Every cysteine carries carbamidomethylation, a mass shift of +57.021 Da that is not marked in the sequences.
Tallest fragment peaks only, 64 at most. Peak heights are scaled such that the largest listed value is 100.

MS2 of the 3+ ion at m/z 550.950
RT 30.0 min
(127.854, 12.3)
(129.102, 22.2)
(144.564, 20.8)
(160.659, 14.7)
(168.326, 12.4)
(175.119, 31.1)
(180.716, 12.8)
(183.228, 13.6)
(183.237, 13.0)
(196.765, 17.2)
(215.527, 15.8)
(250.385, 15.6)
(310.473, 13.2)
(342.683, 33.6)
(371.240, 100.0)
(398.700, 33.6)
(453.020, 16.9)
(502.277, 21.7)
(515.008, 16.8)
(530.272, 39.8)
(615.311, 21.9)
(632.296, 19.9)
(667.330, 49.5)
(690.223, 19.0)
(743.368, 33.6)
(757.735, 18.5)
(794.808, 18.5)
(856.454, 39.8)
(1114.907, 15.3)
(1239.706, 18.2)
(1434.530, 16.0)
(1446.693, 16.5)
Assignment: RFPEHQLQEDPVR [99%]
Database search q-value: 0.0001
Ions assigned: y3 = 371.240; b5 = 667.330; b4 = 530.272; y7 = 856.454; y6 = 743.368; y1 = 175.119; y5 = 615.311; a4 = 502.277; b10-17^2 = 632.296

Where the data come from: Taxon: Dicentrarchus labrax. Recorded for this sample: material: liver; time: 85 days of feeding. Proteolysis was carried out with trypsin. The mass spectrometer used for acquisition was Q Exactive.